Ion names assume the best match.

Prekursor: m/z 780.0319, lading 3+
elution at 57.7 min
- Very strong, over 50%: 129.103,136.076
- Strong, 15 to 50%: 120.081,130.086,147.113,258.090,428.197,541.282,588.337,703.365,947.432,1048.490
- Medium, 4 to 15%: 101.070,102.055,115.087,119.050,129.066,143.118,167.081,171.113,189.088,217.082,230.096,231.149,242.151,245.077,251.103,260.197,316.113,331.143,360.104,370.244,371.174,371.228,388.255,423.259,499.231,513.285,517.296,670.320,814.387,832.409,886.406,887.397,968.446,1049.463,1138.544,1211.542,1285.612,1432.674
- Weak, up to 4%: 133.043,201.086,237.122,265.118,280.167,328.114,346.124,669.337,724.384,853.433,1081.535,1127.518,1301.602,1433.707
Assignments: 101.07 (a2); 102.06 (imm(E)); 129.07 (b2); 129.10 (y1-18); 130.09 (y1-17); 133.04 (imm(C(cam))); 136.08 (imm(Y)); 143.12 (internal-GI-28); 147.11 (y1); 171.11 (internal-GI); 189.09 (internal-TD-28); 201.09 (internal-AE); 217.08 (internal-TD); 230.10 (internal-PC[+57.0215]-28); 237.12 (internal-YT-28); 242.15 (b3); 245.08 (internal-DE); 258.09 (internal-PC[+57.0215]); 260.20 (y2); 265.12 (internal-YT); 316.11 (internal-EDA); 328.11 (internal-ETD-18); 331.14 (internal-C[+57.0215]LG); 346.12 (internal-ETD); 360.10 (internal-DED); 370.24 (y3-18); 371.17 (internal-IPC[+57.0215]); 371.23 (y3-17); 388.26 (y3); 428.20 (internal-GIPC[+57.0215]); 499.23 (b5); 517.30 (y4); 541.28 (internal-PC[+57.0215]LGI); 588.34 (y5); 669.34 (b7); 670.32 (internal-PC[+57.0215]LGIE); 703.37 (y6); 814.39 (y7-18); 832.41 (y7); 947.43 (y8); 1048.49 (y9); 1127.52 (b11); 1211.54 (y10)
First choice: AGIPC[+57.0215]LGIETDYTDEDAEQLK
Probability: 99%
Mods: carbamidomethylation on C5 | Elemental formula: C99H156N24O39S | Theoretical neutral mass: 2337.0682 Da | Matched intensity: 80% | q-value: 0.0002 | Protein: (R)-2-hydroxyglutaryl-CoA dehydratase subunit beta (TPE_0431, S5ZK33) | Observed mass: 2337.074 Da
Looks chimeric with: KFGFIDEATEYLK, charge 2, m/z 780.90; its peaks: 423.26 (y3); 724.38 (y6); 853.43 (y7); 1081.54 (y9); 1138.54 (b10); 1301.60 (b11)

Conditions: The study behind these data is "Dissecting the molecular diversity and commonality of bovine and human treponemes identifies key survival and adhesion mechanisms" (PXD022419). Conditions of this sample: organism: Treponema pedis; material: cell pellet. The proteins were cleaved with trypsin. Acquisition instrument: Q Exactive.